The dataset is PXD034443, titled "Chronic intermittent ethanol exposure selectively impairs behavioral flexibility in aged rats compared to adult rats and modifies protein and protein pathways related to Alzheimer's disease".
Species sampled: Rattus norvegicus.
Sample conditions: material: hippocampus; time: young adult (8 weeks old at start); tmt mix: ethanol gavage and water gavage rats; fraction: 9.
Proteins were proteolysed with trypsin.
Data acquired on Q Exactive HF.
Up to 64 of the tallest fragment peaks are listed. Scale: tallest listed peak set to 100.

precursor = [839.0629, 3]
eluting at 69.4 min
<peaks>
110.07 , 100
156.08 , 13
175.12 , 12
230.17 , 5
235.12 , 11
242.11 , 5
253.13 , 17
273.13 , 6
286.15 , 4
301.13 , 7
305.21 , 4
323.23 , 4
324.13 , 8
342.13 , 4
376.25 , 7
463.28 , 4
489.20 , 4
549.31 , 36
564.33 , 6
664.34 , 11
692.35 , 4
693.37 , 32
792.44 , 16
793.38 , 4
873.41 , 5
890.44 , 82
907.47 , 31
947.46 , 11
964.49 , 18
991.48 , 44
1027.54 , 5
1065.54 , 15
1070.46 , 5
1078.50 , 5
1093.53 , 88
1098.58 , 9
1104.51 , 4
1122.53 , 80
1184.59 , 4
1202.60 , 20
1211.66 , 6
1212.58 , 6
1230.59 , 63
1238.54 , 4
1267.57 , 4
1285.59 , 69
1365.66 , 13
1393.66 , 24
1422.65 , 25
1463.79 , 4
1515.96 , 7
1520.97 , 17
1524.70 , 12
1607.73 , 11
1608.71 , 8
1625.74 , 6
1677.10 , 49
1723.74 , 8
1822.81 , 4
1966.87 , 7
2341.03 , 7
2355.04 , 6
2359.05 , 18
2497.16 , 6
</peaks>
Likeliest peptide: [TMTpro]-ASTEVDGEHYMTPEDFVQR (99%)
Modified residues: a TMTpro tag on the N-terminus
Calculated mass: 2514.1658 Da
Share of listed intensity explained: 81%
Bond coverage: 16 of 18
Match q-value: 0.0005
Residues whose order the peaks leave open: F16-Q18
Annotation: 110.07 immonium H | 1093.53 b_8 | 890.44 y_7 | 1122.53 y_9 | 1285.59 y_10 | 1230.59 b_9 | 991.48 y_8 | 549.31 y_4 | 693.37 b_4 | 907.47 b_6 | 1422.65 y_11 | 1393.66 b_10 | 1202.60 a_9 | 964.49 b_7 | 792.44 b_5 | 1065.54 a_8 | 1365.66 a_10 | 1524.70 b_11 | 175.12 y_1 | 1607.73 b_12-H2O | 664.34 y_5 | 1608.71 y_13 | 1723.74 y_14 | 324.13 int. GEH | 301.13 int. HY | 376.25 b_1 | 1966.87 b_15 | 1212.58 b_9-H2O | 273.13 int. HY-CO | 1625.74 b_12 | 564.33 b_3 | 1070.46 y_18++ | 873.41 y_7-NH3 | 1104.51 y_9-H2O | 463.28 b_2 | 342.13 int. PED | 1822.81 y_15 | 1267.57 y_10-H2O | 286.15 y_2-NH3 | 305.21 intact tag | 793.38 y_6 | 489.20 int. PEDF